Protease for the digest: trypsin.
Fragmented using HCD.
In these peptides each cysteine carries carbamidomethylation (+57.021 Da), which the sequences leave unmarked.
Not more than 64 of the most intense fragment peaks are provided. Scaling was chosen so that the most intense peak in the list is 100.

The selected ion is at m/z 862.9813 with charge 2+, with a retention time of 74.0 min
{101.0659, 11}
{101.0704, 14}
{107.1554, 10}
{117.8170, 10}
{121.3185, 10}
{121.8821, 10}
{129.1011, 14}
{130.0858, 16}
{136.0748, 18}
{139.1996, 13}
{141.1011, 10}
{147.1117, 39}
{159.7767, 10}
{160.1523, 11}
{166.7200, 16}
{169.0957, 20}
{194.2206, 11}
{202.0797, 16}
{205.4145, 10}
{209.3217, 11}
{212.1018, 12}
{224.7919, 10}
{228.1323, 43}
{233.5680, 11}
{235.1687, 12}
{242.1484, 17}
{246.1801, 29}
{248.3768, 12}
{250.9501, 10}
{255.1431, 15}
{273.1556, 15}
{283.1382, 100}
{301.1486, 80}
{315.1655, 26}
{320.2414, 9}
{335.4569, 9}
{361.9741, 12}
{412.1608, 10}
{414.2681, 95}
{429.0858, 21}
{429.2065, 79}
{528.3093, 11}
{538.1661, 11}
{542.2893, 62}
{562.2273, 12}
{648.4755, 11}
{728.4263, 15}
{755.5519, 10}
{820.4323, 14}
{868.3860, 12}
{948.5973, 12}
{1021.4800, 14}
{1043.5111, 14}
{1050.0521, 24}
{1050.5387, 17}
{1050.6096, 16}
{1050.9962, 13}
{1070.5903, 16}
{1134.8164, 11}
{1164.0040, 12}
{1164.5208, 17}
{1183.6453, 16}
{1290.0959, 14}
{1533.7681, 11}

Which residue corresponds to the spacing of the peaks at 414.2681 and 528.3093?
The observed gap, 114.0412, agrees with the residue mass of asparagine (N), 114.0429.

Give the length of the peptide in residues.
16 residues in total.

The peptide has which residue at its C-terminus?
K = lysine.

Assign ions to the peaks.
{"imm. Q": 101.07, "y1-H2O": 129.10, "y1-NH3": 130.09, "internal PA-CO": 141.10, "y1": 147.11, "internal PA": 169.10, "b2": 202.08, "internal NP": 212.10, "internal VQ": 228.13, "internal QL": 242.15, "y2": 246.18, "a3": 273.16, "b3-H2O": 283.14, "b3": 301.15, "internal SVQ": 315.17, "y4": 414.27, "b4": 429.21, "y5": 528.31, "b5": 542.29, "y7": 728.43, "y11": 1183.65}

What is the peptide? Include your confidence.
[Carbamyl]-ASVQLLVQDSLNPAVK
Estimated confidence: 99%

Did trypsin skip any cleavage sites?
Zero.

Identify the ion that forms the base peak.
m/z: 283.1382 | Ion: b3-H2O | Description: the first 3 residues (ASV), charge 1+ after loss of water

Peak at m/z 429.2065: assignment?
m/z: 429.2065 | Ion: b4 | Description: the first 4 residues (ASVQ), charge 1+